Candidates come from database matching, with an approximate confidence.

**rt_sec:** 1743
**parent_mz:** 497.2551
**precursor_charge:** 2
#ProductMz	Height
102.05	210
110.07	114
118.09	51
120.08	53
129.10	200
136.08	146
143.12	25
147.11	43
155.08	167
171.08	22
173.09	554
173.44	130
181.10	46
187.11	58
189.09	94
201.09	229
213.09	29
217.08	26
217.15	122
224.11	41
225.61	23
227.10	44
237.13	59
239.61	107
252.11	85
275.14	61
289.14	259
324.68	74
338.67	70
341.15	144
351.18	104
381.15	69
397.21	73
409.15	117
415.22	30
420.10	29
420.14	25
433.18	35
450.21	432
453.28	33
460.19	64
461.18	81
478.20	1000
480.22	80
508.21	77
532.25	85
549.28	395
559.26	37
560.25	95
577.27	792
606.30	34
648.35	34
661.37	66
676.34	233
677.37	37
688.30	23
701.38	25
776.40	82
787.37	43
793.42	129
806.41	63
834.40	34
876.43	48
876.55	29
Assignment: AEPENHVVV
Chance of being right: 95%
Theoretical neutral mass: 992.4927 Da
Intensity explained: 21%
Cleavages seen: 4 of 8
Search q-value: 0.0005
Protein match: Leukemia inhibitory factor receptor (LIFR, P42702)
Position in protein: 939-947
Observed mass: 992.496 Da
Peak assignments: 102.05 E immonium, 110.07 H immonium, 118.09 y1+, 173.09 a2+, 201.09 b2+, 217.15 y2+, 397.21 y7++, 453.28 y4+, 776.40 y7-NH3+, 793.42 y7+, 876.43 b8+

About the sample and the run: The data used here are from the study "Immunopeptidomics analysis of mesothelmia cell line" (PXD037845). Origin (species): Homo sapiens. Cryomilled cells lysed in IGEPAL buffer; HLA-I complexes captured with W6/32 antibody, eluted with 10% acetic acid, RP-HPLC fractionated into 48 fractions concatenated to 10; nanoLC C18 Orbitrap Fusion DDA, HCD, no enzyme. Digestion enzyme: none used. Instrument used: Orbitrap Fusion.